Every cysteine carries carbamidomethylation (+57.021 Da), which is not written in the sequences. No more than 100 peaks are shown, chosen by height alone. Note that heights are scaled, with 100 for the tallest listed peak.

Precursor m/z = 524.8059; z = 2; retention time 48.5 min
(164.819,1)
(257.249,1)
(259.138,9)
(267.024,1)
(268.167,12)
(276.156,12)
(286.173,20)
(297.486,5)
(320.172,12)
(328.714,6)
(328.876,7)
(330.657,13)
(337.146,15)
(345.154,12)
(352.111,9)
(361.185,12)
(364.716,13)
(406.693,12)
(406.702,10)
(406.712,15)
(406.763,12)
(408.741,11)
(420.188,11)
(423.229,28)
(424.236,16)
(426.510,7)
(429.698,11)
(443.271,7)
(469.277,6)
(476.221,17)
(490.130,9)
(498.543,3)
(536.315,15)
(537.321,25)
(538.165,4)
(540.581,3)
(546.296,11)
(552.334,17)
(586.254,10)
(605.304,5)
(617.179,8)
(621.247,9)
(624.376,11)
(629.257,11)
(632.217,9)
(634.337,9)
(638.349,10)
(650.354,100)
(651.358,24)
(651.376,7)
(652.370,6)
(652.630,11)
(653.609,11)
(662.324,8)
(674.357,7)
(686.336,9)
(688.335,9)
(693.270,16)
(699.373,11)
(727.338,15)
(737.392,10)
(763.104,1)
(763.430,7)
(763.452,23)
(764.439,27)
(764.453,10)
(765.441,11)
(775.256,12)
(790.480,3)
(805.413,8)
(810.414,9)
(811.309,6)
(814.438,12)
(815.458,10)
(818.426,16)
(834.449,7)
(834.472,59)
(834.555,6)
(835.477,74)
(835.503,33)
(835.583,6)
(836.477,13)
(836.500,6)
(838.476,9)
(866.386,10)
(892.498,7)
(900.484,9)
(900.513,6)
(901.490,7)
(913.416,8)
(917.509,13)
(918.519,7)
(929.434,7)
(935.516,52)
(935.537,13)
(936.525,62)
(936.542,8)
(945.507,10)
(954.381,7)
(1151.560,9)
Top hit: ITALNLFTR 99%
PTMs: none
Formula: C48H81N13O13
Theoretical neutral mass: 1047.6077 Da
Precursor mass error: -9.9 ppm
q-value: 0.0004
Measured neutral mass: 1047.597 Da
Stretches of unproven order: F7-R9
Annotation: y3+ = 423.229; y4+ = 536.315; y5+ = 650.354; y6+ = 763.452; y7+ = 834.472; y8+ = 935.537; b3+ = 286.173; y2-NH3+ = 259.138; y7-H2O++ = 408.741; y8-H2O+ = 917.509; b3-H2O+ = 268.167; y3+ 13C = 424.236; y5+ 13C = 651.358; y6+ 13C = 764.453; y8-H2O+ 13C = 918.519; y8+ 13C = 936.542

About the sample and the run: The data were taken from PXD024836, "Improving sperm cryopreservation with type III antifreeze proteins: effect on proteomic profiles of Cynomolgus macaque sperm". The sample: organism: Macaca fascicularis; material: sperm. The digestion used trypsin. Instrument | timsTOF Pro.